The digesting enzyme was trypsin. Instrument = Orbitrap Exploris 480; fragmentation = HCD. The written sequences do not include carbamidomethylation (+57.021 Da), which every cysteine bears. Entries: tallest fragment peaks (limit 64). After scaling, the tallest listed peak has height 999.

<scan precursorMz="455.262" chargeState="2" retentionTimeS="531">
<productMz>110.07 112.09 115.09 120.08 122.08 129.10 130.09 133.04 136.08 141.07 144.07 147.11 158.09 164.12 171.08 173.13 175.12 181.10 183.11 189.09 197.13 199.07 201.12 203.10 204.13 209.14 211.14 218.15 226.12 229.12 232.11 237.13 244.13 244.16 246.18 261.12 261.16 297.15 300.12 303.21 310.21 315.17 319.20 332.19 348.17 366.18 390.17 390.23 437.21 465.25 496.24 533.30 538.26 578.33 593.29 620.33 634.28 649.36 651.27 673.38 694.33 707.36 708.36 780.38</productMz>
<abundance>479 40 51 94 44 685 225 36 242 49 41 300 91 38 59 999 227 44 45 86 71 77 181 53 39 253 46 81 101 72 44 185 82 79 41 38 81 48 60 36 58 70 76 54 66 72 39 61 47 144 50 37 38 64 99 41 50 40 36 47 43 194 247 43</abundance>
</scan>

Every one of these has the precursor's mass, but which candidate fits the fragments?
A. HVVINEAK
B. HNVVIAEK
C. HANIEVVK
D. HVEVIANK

Option D, HVEVIANK. b and y ion matches: 4 for A, 1 for B, 2 for C and 8 for D.

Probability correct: 0.99
Ions assigned:
- y1+, 147.11
- y2+, 261.16
- y3+, 332.19
- y6+, 673.38
- b2+, 237.13
- b3+, 366.18
- b4+, 465.25
- b5+, 578.33
- y1-H2O+, 129.10
- y1-NH3+, 130.09
- y2-NH3+, 244.13
- y3-NH3+, 315.17
- b3-H2O+, 348.17
- a2+, 209.14
- imm H, 110.07
Probably mixed in: SLSTEATAK, 2+, precursor 454.24. Ions: b2+ 201.12, y2+ 218.15, y3+ 319.20, y4+ 390.23, y6+ 620.33, y7+ 707.36